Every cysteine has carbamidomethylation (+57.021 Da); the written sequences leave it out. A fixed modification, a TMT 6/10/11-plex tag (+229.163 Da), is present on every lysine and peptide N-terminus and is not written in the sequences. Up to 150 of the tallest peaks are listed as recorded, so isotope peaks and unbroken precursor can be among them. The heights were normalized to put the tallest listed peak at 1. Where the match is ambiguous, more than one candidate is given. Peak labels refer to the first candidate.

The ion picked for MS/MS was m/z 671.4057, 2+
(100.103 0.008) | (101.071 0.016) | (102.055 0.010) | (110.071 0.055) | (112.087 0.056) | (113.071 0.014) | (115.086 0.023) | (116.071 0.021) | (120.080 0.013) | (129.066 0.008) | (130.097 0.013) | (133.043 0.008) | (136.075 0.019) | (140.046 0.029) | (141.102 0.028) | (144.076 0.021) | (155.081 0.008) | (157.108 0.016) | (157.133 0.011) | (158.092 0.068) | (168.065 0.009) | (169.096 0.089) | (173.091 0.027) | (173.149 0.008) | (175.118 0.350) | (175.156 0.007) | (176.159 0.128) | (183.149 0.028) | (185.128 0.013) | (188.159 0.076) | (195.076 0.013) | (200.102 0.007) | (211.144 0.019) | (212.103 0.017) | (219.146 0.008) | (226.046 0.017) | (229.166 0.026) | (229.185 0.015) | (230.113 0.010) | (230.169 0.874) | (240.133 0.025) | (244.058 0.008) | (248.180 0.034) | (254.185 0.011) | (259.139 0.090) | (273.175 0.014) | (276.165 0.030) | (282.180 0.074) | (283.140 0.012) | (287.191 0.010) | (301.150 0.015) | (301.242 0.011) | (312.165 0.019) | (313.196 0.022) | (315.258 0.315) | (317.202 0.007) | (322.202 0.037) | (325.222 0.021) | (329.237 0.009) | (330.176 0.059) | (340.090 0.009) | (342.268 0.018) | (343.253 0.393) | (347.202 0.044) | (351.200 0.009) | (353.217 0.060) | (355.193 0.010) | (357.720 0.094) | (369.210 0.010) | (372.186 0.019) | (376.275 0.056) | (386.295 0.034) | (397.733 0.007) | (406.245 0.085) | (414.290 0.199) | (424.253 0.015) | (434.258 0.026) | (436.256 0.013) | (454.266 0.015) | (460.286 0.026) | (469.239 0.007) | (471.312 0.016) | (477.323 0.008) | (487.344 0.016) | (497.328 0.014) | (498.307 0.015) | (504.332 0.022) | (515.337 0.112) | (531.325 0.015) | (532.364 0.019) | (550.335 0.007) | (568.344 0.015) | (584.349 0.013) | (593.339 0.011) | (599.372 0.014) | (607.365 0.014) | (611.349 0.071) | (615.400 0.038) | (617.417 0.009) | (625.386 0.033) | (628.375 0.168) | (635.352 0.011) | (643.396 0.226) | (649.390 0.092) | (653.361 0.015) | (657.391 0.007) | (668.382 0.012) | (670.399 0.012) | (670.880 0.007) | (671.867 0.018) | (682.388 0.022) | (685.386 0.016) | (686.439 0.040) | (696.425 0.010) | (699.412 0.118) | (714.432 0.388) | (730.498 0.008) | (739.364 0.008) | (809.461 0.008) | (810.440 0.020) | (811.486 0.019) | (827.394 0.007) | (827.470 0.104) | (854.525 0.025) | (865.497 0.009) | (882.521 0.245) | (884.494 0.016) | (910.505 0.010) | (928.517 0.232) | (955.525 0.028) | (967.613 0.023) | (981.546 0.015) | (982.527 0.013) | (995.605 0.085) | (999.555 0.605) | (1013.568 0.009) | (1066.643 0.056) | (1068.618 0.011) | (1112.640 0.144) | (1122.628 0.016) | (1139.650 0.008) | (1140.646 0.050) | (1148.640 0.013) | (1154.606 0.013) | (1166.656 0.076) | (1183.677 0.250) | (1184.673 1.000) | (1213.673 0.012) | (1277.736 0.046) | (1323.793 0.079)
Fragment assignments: 175.12: y1+; 276.17: y2+; 347.20: y3+; 460.29: y4+; 531.33: y5+; 628.38: y6+; 699.41: y7+; 827.47: y8+; 928.52: y9+; 999.56: y10+; 343.25: b1+; 414.29: b2+; 515.34: b3+; 643.40: b4+; 714.43: b5+; 811.49: b6+; 882.52: b7+; 995.61: b8+; 1066.64: b9+; 157.11: y1-H2O+; 158.09: y1-NH3+; 259.14: y2-NH3+; 330.18: y3-NH3+; 611.35: y6-NH3+; 682.39: y7-NH3+; 809.46: y8-H2O+; 810.44: y8-NH3+; 910.51: y9-H2O+; 981.55: y10-H2O+; 982.53: y10-NH3+; 497.33: b3-H2O+; 625.39: b4-H2O+; 696.43: b5-H2O+; 865.50: b7-NH3+; 315.26: a1+; 386.30: a2+; 487.34: a3+; 615.40: a4+; 686.44: a5+; 854.53: a7+; 967.61: a8+; 141.10: int AP-CO; 155.08: int AT-H2O; 157.13: int AL-CO; 169.10: int AP; 173.09: int AT; 185.13: int AL; 200.10: int QA; 212.10: int TQ-H2O; 230.11: int TQ; 240.13: int APA; 282.18: int PAL; 283.14: int ATQ-H2O; 301.15: int ATQ; 353.22: int APAL; 372.19: int ATQA; 454.27: int PALAT; 101.07: imm Q; 112.09: imm R-NH3; 230.17: intact tag
Peptide: IATQAPALATR, very high
Error: -0.8 ppm
Explained intensity: 63%
Cleavages seen: 10 of 10
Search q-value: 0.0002
Protein match: ATP synthase subunit (NEMVEDRAFT_v1g186925, A7S8G1)
Residues: 12-22
Protein's organism: Nematostella vectensis
Order not shown by the fragments: none

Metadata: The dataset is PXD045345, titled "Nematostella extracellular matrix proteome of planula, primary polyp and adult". Sample species: Nematostella vectensis. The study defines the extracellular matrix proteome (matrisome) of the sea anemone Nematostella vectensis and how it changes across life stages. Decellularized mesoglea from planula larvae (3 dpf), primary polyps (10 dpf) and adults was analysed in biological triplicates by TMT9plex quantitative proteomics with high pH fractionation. The sample: material: decellularized mesoglea (extracellular matrix). Enzymatic digestion was performed using trypsin. Instrument for these spectra: Q Exactive.